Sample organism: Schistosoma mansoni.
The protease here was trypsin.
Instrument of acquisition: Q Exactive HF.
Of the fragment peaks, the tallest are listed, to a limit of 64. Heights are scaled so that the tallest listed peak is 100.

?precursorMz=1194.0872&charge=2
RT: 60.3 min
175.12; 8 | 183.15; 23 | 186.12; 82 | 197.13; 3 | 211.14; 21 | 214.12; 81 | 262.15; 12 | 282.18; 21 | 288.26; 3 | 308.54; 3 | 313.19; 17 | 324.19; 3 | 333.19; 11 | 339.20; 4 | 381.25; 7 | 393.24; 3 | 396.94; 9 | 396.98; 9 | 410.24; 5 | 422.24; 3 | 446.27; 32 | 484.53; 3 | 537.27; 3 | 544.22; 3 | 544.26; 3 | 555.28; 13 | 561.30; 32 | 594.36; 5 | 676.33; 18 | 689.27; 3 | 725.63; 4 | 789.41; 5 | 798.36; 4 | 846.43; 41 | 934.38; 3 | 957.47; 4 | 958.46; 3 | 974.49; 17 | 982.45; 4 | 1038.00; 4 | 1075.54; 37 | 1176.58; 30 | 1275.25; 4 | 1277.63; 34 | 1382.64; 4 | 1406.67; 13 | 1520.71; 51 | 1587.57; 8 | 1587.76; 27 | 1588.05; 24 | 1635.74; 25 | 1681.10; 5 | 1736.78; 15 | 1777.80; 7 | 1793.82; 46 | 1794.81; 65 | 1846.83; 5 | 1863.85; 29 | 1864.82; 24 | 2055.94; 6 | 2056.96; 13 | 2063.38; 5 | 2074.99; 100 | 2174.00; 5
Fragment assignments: 175.12 -> y(1) +R, 262.15 -> y(2) +S, 333.19 -> y(3) +A, 446.27 -> y(4) +L, 561.30 -> y(5) +D, 676.33 -> y(6) +D, 789.41 -> y(7) +L, 846.43 -> y(8) +G, 974.49 -> y(9) +Q, 1075.54 -> y(10) +T, 1176.58 -> y(11) +T, 1277.63 -> y(12) +T, 1406.67 -> y(13) +E, 1520.71 -> y(14) +N, 1635.74 -> y(15) +D, 1736.78 -> y(16) +T, 1793.82 -> y(17) +G, 2074.99 -> y(20) +PLA, 1038.00 -> y(20)²⁺, 214.12 -> b(2) +[+57.0215]-GV, 313.19 -> b(3) +V, 410.24 -> b(4) +P, 594.36 -> b(6) +LA, 957.47 -> y(9)-NH3, 1846.83 -> y(18)-H2O, 2056.96 -> y(20)-H2O, 186.12 -> a(2), 183.15 -> int PL-CO, 197.13 -> int VP, 211.14 -> int PL, 282.18 -> int PLA, 339.20 -> int PLAG, 381.25 -> int VPLA, 555.28 -> int PLAGTD, 1794.81 -> y(17) 13C
Proposed sequence: [+57.0215]-GVVPLAGTDNETTTQGLDDLASR
Conf.: leaning, 70%
Also possible: none of these (doubtful, 30%)
Measured neutral mass: 2386.160 Da